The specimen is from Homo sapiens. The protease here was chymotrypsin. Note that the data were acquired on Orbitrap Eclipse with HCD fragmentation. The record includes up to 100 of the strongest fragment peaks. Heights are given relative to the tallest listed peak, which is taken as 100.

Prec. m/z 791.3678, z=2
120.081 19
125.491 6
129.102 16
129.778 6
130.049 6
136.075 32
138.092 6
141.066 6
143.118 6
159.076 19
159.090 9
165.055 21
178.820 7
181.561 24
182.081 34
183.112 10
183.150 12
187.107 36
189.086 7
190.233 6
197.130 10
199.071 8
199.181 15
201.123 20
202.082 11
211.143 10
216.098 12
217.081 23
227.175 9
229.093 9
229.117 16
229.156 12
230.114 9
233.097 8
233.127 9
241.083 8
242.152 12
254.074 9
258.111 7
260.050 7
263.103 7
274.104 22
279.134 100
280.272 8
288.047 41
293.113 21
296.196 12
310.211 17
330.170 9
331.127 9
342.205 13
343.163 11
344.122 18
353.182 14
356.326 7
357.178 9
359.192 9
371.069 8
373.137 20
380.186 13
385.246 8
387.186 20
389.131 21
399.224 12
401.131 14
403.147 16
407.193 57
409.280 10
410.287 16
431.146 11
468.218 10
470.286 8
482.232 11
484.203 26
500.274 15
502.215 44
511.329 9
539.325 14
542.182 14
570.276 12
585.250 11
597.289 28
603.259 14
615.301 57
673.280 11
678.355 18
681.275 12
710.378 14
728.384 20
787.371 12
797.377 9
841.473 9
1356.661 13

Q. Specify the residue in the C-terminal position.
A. Tyrosine, written Y.

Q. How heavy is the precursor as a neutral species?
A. M = (m/z − 1.00728) × 2 = 1580.721 Da.

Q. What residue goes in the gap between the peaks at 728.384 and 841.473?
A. With a residue mass of 113.084, leucine or isoleucine (L/I) matches the gap of 113.089.

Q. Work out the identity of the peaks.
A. 182.081 is y1; 229.117 is b2; 330.170 is b3; 387.186 is b4; 502.215 is b5; 615.301 is b6; 728.384 is b7; 841.473 is b8; 293.113 is y2-H2O; 484.203 is b5-H2O; 597.289 is b6-H2O; 710.378 is b7-H2O; 201.123 is a2; 359.192 is a4; 229.093 is int GGN; 274.104 is int DTG; 331.127 is int NSE; 342.205 is int DII; 343.163 is int IDGG; 344.122 is int DGGN; 389.131 is int DTGD; 399.224 is int GDII; 136.075 is immonium Y

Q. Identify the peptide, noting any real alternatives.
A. LDTGDIIIDGGNSEY
Confidence: 99%